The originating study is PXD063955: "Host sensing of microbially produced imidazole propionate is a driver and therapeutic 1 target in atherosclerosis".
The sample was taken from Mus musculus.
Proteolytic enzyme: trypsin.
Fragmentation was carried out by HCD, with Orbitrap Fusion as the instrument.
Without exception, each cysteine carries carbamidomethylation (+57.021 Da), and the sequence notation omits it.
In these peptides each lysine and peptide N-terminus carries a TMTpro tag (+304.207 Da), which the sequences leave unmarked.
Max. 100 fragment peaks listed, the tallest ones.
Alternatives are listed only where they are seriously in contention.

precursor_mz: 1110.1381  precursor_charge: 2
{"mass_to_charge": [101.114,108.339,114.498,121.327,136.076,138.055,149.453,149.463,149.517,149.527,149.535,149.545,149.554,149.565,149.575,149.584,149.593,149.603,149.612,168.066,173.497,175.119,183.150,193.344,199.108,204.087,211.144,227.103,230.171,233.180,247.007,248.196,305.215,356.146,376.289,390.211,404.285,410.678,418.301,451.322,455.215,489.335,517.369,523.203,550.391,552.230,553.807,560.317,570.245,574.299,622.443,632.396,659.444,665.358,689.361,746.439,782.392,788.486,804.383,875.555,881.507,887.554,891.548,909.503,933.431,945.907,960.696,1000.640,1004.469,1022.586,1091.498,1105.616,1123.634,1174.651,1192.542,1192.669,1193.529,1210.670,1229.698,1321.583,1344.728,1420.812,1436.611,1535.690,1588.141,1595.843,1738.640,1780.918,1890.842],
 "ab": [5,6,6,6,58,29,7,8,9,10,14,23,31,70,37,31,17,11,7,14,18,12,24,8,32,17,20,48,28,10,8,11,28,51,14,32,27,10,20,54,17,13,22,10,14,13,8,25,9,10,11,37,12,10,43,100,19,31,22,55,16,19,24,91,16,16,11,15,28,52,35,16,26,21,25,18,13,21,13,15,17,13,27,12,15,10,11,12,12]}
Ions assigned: 305.215 whole tag, 418.301 b1, 451.322 y1, 489.335 b2, 550.391 y2, 659.444 b4, 788.486 b5, 875.555 y5, 887.554 b6, 1000.640 b7, 1105.616 y7, 1229.698 b9, 1344.728 b10
Peptide: LAGLEVLNDDPDLVK
Match confidence: highly likely
Calculated mass: 2218.2706 Da | Explained intensity: 16% | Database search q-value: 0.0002 | Neutral mass: 2218.262 Da | Stretches of unproven order: G3-L4, P11-L13